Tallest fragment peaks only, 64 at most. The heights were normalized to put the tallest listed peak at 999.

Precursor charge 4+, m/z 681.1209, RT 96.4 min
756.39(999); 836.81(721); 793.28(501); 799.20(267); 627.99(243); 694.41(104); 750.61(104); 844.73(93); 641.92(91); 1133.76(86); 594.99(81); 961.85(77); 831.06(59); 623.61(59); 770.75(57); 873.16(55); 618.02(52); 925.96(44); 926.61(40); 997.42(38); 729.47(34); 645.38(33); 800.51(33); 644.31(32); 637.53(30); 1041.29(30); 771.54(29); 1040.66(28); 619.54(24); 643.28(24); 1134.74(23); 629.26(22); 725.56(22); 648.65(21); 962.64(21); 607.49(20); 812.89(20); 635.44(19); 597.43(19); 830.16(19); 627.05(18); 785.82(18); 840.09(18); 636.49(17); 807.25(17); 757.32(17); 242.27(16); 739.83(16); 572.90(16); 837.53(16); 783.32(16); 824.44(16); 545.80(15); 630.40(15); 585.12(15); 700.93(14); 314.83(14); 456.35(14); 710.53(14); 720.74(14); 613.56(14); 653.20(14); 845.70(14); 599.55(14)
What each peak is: 770.75 y14++; 844.73 y15++ +F; 694.41 y19+++; 1133.76 y20++ +W; 756.39 y20+++; 799.20 y21+++ +Q; 836.81 y22+++ +L; 627.99 y5 or y11++
Proposed sequence: DVLQWSAAYFTALSKGELLPVKER
Probability correct: 99%
Other candidates: none found
Calculated mass: 2720.4538 Da; Error: +0.3 ppm; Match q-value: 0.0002; Precursor neutral mass: 2720.454 Da

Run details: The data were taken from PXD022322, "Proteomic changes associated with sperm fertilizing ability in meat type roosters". The sample originates from Gallus gallus. Proteins were subjected to digestion with trypsin. The instrument in this experiment was LTQ Orbitrap Velos. Expect fragment mass errors of up to 0.5 m/z.